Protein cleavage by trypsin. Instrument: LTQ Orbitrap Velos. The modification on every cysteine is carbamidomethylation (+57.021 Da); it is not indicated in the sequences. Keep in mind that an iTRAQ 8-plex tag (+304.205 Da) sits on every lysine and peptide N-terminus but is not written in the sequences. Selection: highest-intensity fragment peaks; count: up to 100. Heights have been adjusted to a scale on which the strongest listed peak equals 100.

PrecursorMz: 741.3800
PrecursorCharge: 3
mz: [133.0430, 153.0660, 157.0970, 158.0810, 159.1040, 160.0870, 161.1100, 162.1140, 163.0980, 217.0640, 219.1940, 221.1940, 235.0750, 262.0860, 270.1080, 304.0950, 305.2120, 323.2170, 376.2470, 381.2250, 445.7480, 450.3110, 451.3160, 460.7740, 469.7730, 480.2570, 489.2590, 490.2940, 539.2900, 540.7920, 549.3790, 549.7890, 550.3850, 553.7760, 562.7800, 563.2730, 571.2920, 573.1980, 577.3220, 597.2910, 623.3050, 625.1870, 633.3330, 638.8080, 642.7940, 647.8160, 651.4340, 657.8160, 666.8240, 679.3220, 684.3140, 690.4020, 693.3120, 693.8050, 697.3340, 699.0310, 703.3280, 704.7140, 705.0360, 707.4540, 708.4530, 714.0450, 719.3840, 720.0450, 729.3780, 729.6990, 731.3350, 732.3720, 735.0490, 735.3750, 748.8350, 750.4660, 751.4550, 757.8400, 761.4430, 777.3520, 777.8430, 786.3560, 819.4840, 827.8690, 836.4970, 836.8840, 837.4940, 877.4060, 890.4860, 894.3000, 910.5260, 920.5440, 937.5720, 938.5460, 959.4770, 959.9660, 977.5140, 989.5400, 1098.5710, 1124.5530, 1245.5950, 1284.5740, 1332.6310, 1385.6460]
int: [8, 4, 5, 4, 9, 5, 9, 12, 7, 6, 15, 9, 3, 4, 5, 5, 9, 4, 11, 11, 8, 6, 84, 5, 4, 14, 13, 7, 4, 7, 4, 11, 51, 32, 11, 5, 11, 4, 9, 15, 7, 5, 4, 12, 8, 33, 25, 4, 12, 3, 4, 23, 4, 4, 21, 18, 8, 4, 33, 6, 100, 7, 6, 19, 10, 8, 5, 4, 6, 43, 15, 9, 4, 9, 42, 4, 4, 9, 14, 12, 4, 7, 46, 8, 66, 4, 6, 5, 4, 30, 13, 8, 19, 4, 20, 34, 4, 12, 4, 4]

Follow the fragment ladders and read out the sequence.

Taking the precursor at m/z 741.3800 with its charge of 3+, we get a neutral mass of 2221.118 Da.

y series, C-terminal residue first, counted from water plus a proton (19.018):
y1 451.3160: +432.2982 = K(+304.21)
y2 550.3850: +99.0690 = V
y3 651.4340: +101.0490 = T
y4 708.4530: +57.0190 = G
y5 837.4940: +129.0410 = tentatively E
y6 938.5460: +101.0520 = T
y7 1098.5710: +160.0250 = C(+57.02)
y8 1245.5950: +147.0240 = M(+15.99)
y9 1332.6310: +87.0360 = S
The gap from the last y ion to the whole peptide (MH+) is 889.49, which corresponds to an unassigned stretch

b ions, from the N-terminus, starting at a proton (1.007):
b1 376.2470: +375.2397 = A with the terminal +304.21
b2 490.2940: +114.0470 = N
b3 577.3220: +87.0280 = S
b4 690.4020: +113.0800 = L/I
b5 761.4430: +71.0410 = A
b6 890.4860: +129.0430 = E
b7 977.5140: +87.0280 = S
b8 1124.5530: +147.0390 = M(+15.99)
b9 1284.5740: +160.0210 = C(+57.02)

From these steps alone: ANSLAESM(ox)CT<gap 129.0410>GTVK. L is written for L/I.

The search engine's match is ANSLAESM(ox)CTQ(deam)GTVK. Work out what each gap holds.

129.0410: Q(deam), 129.043 by calculation
The peptide's calculated mass is 2221.118 Da.

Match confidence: 0.99
Assigned peaks: 708.4530 [y4] | 451.3160 [y1] | 890.4860 [b6] | 550.3850 [y2] | 837.4940 [y5] | 735.3750 [prec-H2O 3+] | 761.4430 [b5] | 1124.5530 [b8] | 938.5460 [y6] | 651.4340 [y3] | 690.4020 [b4] | 1098.5710 [y7] | 977.5140 [b7] | 720.0450 [prec-CH4SO 3+] | 819.4840 [y5-H2O] | 666.8240 [y9 2+] | 1284.5740 [b9] | 376.2470 [b1] | 549.7890 [y7 2+] | 305.2120 [cleaved tag] | 577.3220 [b3] | 133.0430 [imm(C(cam))] | 623.3050 [y8 2+] | 490.2940 [b2] | 540.7920 [y7-H2O 2+] | 217.0640 [internal SM(ox)-H2O] | 460.7740 [y6-H2O 2+] | 920.5440 [y6-H2O] | 731.3350 [y10 2+] | 1332.6310 [y9] | 469.7730 [y6 2+] | 1385.6460 [b10] | 1245.5950 [y8] | 657.8160 [y9-H2O 2+] | 262.0860 [internal CT] | 235.0750 [internal SM(ox)]